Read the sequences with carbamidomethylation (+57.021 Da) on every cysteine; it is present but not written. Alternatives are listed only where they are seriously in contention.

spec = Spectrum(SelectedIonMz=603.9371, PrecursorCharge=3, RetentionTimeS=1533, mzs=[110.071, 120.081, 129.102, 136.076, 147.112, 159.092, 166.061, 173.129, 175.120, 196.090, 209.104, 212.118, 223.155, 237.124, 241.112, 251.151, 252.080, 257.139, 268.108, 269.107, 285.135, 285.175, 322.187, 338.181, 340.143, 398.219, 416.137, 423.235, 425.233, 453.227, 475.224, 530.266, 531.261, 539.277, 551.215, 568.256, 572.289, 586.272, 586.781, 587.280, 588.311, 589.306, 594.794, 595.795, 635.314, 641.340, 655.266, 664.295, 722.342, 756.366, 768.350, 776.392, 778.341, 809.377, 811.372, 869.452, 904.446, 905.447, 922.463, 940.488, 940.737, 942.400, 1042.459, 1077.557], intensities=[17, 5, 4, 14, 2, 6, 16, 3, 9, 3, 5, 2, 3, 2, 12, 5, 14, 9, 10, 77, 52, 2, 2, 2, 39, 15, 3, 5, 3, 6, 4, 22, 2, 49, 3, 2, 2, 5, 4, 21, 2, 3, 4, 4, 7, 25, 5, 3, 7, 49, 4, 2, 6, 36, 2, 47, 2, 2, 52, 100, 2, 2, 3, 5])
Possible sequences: {"MHM(+15.99)PAALTYNLCDEK": "99%"}
Modifications: oxidation on M3
Chemical formula: C76H120N20O25S3
Theoretical neutral mass: 1808.7896 Da
Intensity explained: 18%
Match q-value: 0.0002
Order taken from the database: M1-H2, P4-A6, T8-Y9, C12-E14
Peak labels:
* 147.112 = y1
* 551.215 = y4
* 664.295 = y5
* 778.341 = y6
* 1042.459 = y8
* 269.107 = b2
* 416.137 = b3
* 655.266 = b6
* 768.350 = b7
* 129.102 = y1-18
* 241.112 = a2
* 110.071 = imm. H
* 136.076 = imm. Y
Probably co-isolated: FHLSSPDTFR [z=2] - y1 175.120, b2 285.135, y2 322.187, b3 398.219, y3 423.235, y5 635.314, y6 722.342, y7 809.377, y8 922.463

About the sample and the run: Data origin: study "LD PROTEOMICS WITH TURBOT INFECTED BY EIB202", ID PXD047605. This one is from Scophthalmus maximus. Experimental condition: material: liver lipid droplets; time: 48 hours post-injection; treatment: PBS injection (control). Digestion protease: trypsin. Setup: Q Exactive HF, HCD.